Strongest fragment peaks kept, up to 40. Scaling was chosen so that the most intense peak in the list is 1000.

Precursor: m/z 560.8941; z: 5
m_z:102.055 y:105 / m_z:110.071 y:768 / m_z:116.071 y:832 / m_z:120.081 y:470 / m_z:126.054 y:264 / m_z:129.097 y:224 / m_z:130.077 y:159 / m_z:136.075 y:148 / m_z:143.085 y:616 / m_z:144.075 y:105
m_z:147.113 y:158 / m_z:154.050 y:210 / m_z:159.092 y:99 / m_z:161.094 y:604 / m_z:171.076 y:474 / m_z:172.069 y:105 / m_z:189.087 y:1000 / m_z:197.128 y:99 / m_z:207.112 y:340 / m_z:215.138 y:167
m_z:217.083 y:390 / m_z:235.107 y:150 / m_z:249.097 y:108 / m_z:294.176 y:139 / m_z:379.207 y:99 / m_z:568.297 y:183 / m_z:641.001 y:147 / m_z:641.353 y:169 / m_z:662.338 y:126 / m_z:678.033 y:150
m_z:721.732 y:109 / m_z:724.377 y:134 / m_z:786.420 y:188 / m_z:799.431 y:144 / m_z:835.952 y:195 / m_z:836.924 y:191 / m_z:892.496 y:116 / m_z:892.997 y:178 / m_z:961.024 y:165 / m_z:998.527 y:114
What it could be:
1. STSESFIQHIVSLVHHVKE(+57.02)QYFK [0.20]
2. STSESFIQHIVSLVHHVK(+57.02)EQYFK [0.10]
3. STSESFIQHIVSLVHH(+57.02)VKEQYFK [0.10]
The doubt is over which residue is modified.
Marked peaks, assuming the first:
102.055,immonium E
110.071,immonium H
120.081,immonium F
136.075,immonium Y
147.113,y1
161.094,a2
171.076,b2-H2O
189.087,b2
207.112,int. SF-CO
217.083,int. SE
235.107,int. SF
379.207,int. IQH
568.297,y8++
786.420,y12++
799.431,y19+++
835.952,y13++
892.496,y14++
892.997,y14++ iso1
961.024,y15++
998.527,y7

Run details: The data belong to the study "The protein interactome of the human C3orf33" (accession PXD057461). The sample originates from Homo sapiens. The study maps the protein interaction partners of the poorly characterised human protein C3orf33. U2OS cells stably expressing C3orf33 with an N-terminal or C-terminal 3xFlag tag were used for anti-Flag affinity purification followed by mass spectrometry. Experimental condition: strain: U2OS; material: cells; genotype: stable expression of 3xFlag-tagged C3orf33; treatment: anti-Flag affinity purification; medium: DMEM high glucose with 10% FBS; extract: anti-Flag bead eluate (3xFlag peptide competition). Digestion was done with trypsin. The peptides were measured on Q Exactive.